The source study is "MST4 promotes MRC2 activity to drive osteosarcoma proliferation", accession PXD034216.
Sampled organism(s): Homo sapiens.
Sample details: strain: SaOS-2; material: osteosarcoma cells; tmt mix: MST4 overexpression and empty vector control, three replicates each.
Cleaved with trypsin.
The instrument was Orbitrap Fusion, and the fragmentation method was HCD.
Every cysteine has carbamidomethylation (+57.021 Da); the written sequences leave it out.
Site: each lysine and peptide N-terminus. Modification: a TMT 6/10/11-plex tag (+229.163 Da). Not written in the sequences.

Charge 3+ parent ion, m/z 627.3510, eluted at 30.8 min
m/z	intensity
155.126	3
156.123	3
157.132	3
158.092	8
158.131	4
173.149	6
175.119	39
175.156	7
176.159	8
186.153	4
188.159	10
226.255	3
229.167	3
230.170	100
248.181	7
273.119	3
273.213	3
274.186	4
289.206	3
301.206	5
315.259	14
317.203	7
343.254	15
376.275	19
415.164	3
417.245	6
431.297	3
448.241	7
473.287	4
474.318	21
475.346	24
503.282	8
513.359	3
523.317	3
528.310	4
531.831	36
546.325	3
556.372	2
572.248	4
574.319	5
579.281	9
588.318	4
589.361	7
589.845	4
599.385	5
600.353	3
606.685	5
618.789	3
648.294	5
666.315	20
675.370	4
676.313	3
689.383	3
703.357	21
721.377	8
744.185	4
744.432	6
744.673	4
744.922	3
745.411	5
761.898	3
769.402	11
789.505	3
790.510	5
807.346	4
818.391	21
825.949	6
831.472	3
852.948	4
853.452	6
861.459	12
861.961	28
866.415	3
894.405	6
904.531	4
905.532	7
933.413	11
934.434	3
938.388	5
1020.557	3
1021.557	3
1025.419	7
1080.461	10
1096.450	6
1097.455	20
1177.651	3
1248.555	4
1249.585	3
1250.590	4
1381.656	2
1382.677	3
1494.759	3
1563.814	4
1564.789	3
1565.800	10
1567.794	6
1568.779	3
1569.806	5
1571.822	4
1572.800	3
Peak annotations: y(1) +K = 376.275, y(2) +V = 475.346, y(4)²⁺ +KD = 474.318, y(5)²⁺ +D = 531.831, y(8)²⁺ +AEN[+0.9840] = 689.383, y(9)²⁺ +C = 769.402, b(1) +I = 343.254, b(2) +C = 503.282, b(3) +A = 574.319, b(4) +E = 703.357, b(5) +N[+0.9840] = 818.391, b(6) +D = 933.413, y(5)-NH3²⁺ = 523.317, a(1) = 315.259, a(3) = 546.325, a(4) = 675.370, int. N[+0.9840]DK = 588.318, cleaved tag = 230.170
Top hit: ICAEN[+0.9840]DKDVK (prob. 99%)
Chemical formula: C72[13C]12H141N16[15N]3O26S; Explained intensity: 41%; Bonds covered: 8 of 9; Measured neutral mass: 1879.031 Da; Order not shown by the fragments: K7-D8